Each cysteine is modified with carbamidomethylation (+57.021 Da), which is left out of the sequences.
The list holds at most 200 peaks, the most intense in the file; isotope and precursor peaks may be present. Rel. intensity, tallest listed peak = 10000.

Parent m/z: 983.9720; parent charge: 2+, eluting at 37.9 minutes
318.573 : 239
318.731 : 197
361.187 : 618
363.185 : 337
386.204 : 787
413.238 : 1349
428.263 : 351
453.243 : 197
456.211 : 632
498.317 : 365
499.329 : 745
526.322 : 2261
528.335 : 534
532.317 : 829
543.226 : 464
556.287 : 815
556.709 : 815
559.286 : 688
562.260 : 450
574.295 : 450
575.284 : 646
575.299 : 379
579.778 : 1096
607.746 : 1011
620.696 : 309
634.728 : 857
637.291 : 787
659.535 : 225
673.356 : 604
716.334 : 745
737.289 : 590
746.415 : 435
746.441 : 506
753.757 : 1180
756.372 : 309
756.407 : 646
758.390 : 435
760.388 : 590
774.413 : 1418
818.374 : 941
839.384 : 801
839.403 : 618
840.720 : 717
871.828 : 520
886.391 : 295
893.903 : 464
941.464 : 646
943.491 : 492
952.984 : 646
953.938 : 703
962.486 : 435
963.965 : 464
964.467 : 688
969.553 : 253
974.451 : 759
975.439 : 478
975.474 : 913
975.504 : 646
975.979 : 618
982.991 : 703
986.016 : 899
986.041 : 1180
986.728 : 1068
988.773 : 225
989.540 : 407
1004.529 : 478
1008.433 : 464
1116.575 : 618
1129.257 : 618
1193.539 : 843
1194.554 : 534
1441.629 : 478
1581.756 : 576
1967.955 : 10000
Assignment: VVDVLM[Oxidation]TPAGETTFEGER [highly likely]
Mods: oxidation on M6; Monoisotopic mass: 1965.9354 Da; Error: -3.0 ppm; Cleavages seen: 6 of 17; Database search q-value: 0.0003; Source protein: hydroxymethylpyrimidine kinase (CCNA_03331, A0A0H3CC24); Location: 187-204; Organism: Caulobacter vibrioides; Order taken from the database: V1-V4, P8-E11, F14-R18
Peak annotations: 526.322 b5, 413.238 b4, 1193.539 y11, 839.384 y7, 637.291 y5, 456.211 int PAGET, 673.356 b6, 1441.629 y13, 1008.433 y9-17

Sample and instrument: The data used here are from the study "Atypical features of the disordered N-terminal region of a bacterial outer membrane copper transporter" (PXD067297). In terms of species, the sample is from Caulobacter vibrioides NA1000. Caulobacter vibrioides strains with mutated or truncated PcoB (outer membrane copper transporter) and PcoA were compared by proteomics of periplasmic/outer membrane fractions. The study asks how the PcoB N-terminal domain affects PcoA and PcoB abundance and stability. Digestion protease: trypsin. The instrument used was timsTOF Pro.